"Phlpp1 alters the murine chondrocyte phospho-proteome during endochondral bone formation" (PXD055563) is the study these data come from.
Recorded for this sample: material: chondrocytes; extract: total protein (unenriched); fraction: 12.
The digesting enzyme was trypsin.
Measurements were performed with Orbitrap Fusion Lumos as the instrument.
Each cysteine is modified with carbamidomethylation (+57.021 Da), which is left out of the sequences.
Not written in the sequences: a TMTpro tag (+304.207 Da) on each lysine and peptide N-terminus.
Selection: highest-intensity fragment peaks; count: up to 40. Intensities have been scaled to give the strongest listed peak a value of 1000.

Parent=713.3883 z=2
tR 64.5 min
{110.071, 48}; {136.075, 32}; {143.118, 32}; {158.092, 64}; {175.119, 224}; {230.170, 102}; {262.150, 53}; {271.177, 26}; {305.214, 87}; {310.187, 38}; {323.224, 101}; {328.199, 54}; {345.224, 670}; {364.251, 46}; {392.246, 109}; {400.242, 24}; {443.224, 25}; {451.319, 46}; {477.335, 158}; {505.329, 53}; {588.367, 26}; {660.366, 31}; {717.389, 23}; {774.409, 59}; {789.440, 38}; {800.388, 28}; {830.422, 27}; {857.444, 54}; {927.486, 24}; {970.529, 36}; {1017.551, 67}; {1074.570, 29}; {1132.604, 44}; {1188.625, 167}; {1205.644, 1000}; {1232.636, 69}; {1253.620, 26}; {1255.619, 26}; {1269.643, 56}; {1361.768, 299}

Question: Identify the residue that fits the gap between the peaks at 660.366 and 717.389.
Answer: Observed difference: 57.023. Matching residue: glycine (G). Residue mass: 57.021.

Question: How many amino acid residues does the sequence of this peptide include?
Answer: Residues: 11.

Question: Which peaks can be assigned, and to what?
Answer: 175.119 = y1 +R; 345.224 = y3 +GL; 660.366 = y6 +SID; 717.389 = y7 +G; 774.409 = y8 +G; 392.246 = b1 +S; 505.329 = b2 +I; 158.092 = y1-NH3; 271.177 = y2-NH3; 328.199 = y3-NH3; 443.224 = y4-NH3; 857.444 = y9-CH4SO; 970.529 = y10-CH4SO; 588.367 = b3-CH4SO; 789.440 = b6-CH4SO; 1017.551 = b8-CH4SO; 1074.570 = b9-CH4SO; 364.251 = a1; 477.335 = a2; 305.214 = intact tag

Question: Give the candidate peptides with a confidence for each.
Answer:
1. SIM[Oxidation]GGSIDGLR | near certain